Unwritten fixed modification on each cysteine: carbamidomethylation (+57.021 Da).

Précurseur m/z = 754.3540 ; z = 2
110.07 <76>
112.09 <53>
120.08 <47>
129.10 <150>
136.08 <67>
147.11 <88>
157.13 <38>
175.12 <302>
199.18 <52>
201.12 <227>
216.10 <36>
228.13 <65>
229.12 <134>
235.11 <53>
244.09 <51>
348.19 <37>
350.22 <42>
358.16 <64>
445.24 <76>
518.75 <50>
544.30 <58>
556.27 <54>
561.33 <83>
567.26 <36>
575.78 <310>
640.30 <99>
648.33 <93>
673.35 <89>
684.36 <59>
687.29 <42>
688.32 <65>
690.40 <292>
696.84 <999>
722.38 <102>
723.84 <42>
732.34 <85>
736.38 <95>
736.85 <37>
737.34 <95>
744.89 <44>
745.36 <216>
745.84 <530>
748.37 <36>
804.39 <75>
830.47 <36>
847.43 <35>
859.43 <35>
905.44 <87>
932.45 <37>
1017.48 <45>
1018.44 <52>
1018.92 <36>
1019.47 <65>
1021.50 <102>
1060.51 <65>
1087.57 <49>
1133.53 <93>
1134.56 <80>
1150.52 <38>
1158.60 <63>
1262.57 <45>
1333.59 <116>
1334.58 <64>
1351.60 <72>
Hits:
* DLENNTMEVMRR 0.99
Calculated mass: 1506.6919 Da
Precursor mass error: +1.0 ppm
Intensity explained: 57%
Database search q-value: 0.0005
Measured neutral mass: 1506.693 Da
Marked peaks: 175.12 is y1+ | 561.33 is y4+ | 518.75 is y8++ | 575.78 is y9++ | 640.30 is y10++ | 696.84 is y11++ | 229.12 is b2+ | 358.16 is b3+ | 1333.59 is b11+ | 445.24 is y3-NH3+ | 544.30 is y4-NH3+ | 673.35 is y5-NH3+ | 804.39 is y6-NH3+ | 905.44 is y7-NH3+ | 1019.47 is y8-NH3+ | 1133.53 is y9-NH3+ | 567.26 is y9-NH3++ | 1262.57 is y10-NH3+ | 688.32 is y11-NH3++ | 201.12 is a2+ | 745.84 is precursor-NH3++ | 216.10 is int. NT | 244.09 is int. EN | 112.09 is R-NH3 immonium

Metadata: Proteolysis: trypsin. Mass spectrometer: Orbitrap Exploris 480. Fragmentation method: HCD.